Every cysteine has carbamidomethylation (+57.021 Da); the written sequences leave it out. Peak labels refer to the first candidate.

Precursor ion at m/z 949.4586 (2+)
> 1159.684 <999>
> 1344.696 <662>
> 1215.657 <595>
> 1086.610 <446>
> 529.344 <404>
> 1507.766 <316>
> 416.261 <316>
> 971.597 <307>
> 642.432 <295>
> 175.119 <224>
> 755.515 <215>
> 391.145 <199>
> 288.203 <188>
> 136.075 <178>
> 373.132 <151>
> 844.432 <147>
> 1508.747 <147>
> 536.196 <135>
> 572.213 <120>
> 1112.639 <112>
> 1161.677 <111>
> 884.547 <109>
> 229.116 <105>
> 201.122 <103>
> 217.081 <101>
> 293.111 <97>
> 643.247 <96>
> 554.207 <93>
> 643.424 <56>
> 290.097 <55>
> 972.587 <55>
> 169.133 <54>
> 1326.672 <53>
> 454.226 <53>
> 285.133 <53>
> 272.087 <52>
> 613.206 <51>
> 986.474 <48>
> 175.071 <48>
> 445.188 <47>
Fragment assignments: 175.119 -> y1 +R, 288.203 -> y2 +I, 416.261 -> y3 +Q, 529.344 -> y4 +L, 642.432 -> y5 +L, 755.515 -> y6 +L, 884.547 -> y7 +E, 971.597 -> y8 +S, 1086.610 -> y9 +D, 1215.657 -> y10 +E, 1344.696 -> y11 +E, 1507.766 -> y12 +Y, 175.071 -> b2 +SS, 290.097 -> b3 +D, 391.145 -> b4 +T, 554.207 -> b5 +Y, 1326.672 -> y11-H2O, 272.087 -> b3-H2O, 373.132 -> b4-H2O, 536.196 -> b5-H2O, 217.081 -> internal DT, 293.111 -> internal YE, 136.075 -> imm. Y
Assignment: SSDTYEEDSELLLQIR
Chance of being right: 0.99
Runners-up: nothing close
PTMs: none
Elemental formula: C80H128N20O33
Theoretical neutral mass: 1896.8953 Da
Explained intensity: 69%
Protein match: SUMO-activating enzyme subunit 1 (SAE1, Q9UBE0)
Location: 258-273
Protein's organism: Homo sapiens
Observed mass: 1896.903 Da
Stretches of unproven order: none

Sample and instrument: The biological material was derived from Homo sapiens. Conditions of this sample: run type: fraction series; strain: Hep3B; material: cells; health: hepatocellular carcinoma; method: Q Exactive, data-dependent LC-MS/MS; fraction: fraction 21. Fragmentation used: HCD.